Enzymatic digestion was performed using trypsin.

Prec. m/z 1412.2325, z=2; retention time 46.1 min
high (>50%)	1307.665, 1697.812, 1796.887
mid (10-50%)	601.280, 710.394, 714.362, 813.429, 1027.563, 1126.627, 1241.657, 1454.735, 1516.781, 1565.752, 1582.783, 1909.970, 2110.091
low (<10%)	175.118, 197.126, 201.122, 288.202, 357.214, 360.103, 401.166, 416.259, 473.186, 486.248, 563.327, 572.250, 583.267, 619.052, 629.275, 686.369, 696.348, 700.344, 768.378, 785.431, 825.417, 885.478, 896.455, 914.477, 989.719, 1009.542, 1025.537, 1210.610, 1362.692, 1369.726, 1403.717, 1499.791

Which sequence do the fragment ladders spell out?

The precursor's neutral mass is 2822.450 Da, given m/z 1412.2325 and charge 2+.

y series, read from the C-terminus, starting from water plus a proton (19.018):
y1 175.118: +156.100 = R
y2 288.202: +113.084 = L/I
y 416.259: +128.057 = a gap that could be Q, or A + G
y 563.327: +147.068 = F
y 710.394: +147.067 = F
y 825.417: +115.023 = D
y 1025.537: +200.120 = a gap that could be L/I + S, or T + V
y 1210.610: +185.073 = a gap that could be A + N, or G + Q
y 1307.665: +97.055 = P
y 1454.735: +147.070 = F
y 1582.783: +128.048 = Q
y 1697.812: +115.029 = D
y 1796.887: +99.075 = V
y 1909.970: +113.083 = L/I
y 2110.091: +200.121 = a gap that could be L/I + S, or T + V
From the last y ion to the whole peptide (MH+): 713.37 = unidentified residues

Start at 1.007 (a proton) and follow the b series from the N-terminus:
b 357.214: +356.207 = unidentified residues
b 486.248: +129.034 = E
b 601.280: +115.032 = D
b 714.362: +113.082 = L/I
b 813.429: +99.067 = V
b 914.477: +101.048 = T
b 1027.563: +113.086 = L/I
b 1126.627: +99.064 = V
b 1241.657: +115.030 = D
b 1369.726: +128.069 = Q
b 1516.781: +147.055 = F

Partial sequence: [356.207 Da]EDLVTLVDQFP[185.073 Da][200.120 Da]DFF[128.057 Da]LR. L = Leu or Ile.

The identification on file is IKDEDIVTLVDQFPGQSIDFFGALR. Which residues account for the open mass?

IKD weighs 356.206, for the gap of 356.207.
GQ weighs 185.080, for the gap of 185.073.
SI weighs 200.116, for the gap of 200.120.
GA weighs 128.059, for the gap of 128.057.
Its calculated mass is 2822.449 Da, and the precursor gives 2822.450.

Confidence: 99%
What each peak is: y1 (175.118); int VT (201.122); y2 (288.202); b3 (357.214); int DED (360.103); y4 (416.259); int DEDI (473.186); b4 (486.248); y5 (563.327); b5-H2O (583.267); b5 (601.280); a6 (686.369); b6-H2O (696.348); y6 (710.394); b6 (714.362); a7 (785.431); b7 (813.429); y7 (825.417); b8 (914.477); b9-H2O (1009.542); y9 (1025.537); b9 (1027.563); b10 (1126.627); y11 (1210.610); b11 (1241.657); y12 (1307.665); b12 (1369.726); precursor-NH3++ (1403.717); y13 (1454.735); b13 (1516.781); y14-NH3 (1565.752); y14 (1582.783); y15 (1697.812); y16 (1796.887); y17 (1909.970); y19 (2110.091)